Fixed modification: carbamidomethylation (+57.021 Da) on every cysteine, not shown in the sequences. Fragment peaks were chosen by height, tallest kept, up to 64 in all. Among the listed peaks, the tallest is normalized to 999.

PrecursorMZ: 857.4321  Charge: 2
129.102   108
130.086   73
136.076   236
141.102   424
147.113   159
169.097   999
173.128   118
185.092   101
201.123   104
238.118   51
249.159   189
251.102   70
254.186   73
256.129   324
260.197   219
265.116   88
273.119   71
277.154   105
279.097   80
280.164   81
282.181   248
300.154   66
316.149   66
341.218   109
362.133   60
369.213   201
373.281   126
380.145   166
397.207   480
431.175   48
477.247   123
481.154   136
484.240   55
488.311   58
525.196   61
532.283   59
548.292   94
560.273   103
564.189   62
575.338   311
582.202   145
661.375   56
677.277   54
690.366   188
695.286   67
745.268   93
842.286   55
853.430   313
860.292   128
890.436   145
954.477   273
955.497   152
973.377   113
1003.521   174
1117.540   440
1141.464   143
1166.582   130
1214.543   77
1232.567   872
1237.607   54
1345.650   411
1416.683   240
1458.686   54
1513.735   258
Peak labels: internal-PA 169.097 | y10 1232.567 | internal-PAID 397.207 | y9 1117.540 | internal-PA-CO 141.102 | y11 1345.650 | internal-SPA 256.129 | y7 853.430 | y5 575.338 | y8 954.477 | y13 1513.735 | internal-PAI 282.181 | y12 1416.683 | Y immonium 136.076 | y2 260.197 | b4 369.213 | y6 690.366 | internal-DYT 380.145 | y1 147.113 | internal-YDSD 481.154 | y3 373.281 | a2 173.128 | a4 341.218 | y1-H2O 129.102 | b2 201.123 | internal-PAIDY 560.273 | internal-SP 185.092 | internal-YT 265.116 | b3-H2O 280.164 | internal-DY 279.097 | y1-NH3 130.086 | internal-DY-CO 251.102 | internal-AID 300.154 | internal-SDI 316.149 | internal-DYT-H2O 362.133 | y4 488.311 | internal-SPA-H2O 238.118 | internal-DSDI 431.175
Candidate peptides:
* ISPAIDYTYDSDILK	0.99
PTMs: none
Elemental formula: C78H120N16O27
Monoisotopic mass: 1712.8509 Da
Precursor error: -0.7 ppm
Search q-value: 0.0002
Neutral mass: 1712.850 Da

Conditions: Protease used: trypsin. Spectra were acquired on Orbitrap Fusion Lumos.